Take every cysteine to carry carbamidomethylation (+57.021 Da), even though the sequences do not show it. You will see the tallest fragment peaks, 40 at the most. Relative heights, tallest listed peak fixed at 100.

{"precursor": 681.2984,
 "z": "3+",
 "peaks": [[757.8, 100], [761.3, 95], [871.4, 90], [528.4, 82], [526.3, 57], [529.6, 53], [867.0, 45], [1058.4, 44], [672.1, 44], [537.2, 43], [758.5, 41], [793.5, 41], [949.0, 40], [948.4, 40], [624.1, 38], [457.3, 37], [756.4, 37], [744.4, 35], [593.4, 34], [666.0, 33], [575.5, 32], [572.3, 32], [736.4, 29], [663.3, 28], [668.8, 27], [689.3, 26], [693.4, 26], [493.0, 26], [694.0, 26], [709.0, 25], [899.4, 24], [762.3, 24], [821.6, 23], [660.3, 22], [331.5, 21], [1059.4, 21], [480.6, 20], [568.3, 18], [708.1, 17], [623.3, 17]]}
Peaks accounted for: 457.3 -> y3 | 493.0 -> y8++ | 528.4 -> y4 | 663.3 -> b6-H3PO4 | 693.4 -> b12++ | 709.0 -> b13-H3PO4++ | 744.4 -> b14-H3PO4++ | 756.4 -> y6 | 757.8 -> b13++ | 761.3 -> b6 | 762.3 -> b6 M+1 | 793.5 -> b14++ | 867.0 -> b15++ | 871.4 -> y7 | 899.4 -> b16-H3PO4++ | 948.4 -> b16++ | 1058.4 -> b9 | 1059.4 -> b9 M+1
Possible peptides:
* S[Phospho]VEHEVPAELDVEAM[Oxidation]YK	0.99
Modifications: phosphorylation on S1 and oxidation on M15; Chemical formula: C85H133N20O34PS; Calculated mass: 2040.8751 Da; Precursor error: -0.9 ppm; Intensity explained: 54%; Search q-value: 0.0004; Measured neutral mass: 2040.873 Da; Order not fixed by the main ion series: S1-V6, P7-E9

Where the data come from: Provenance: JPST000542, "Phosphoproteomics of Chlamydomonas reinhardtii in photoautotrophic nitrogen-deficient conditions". Conditions of this sample: organism: Chlamydomonas reinhardtii; material: cells; genotype: tar1-1 mutant; medium: photoautotrophic, nitrogen-deficient, air with 5% CO2. Proteolytic enzyme: trypsin. Instrument | LTQ Orbitrap. Expect fragment mass errors of up to 0.5 m/z.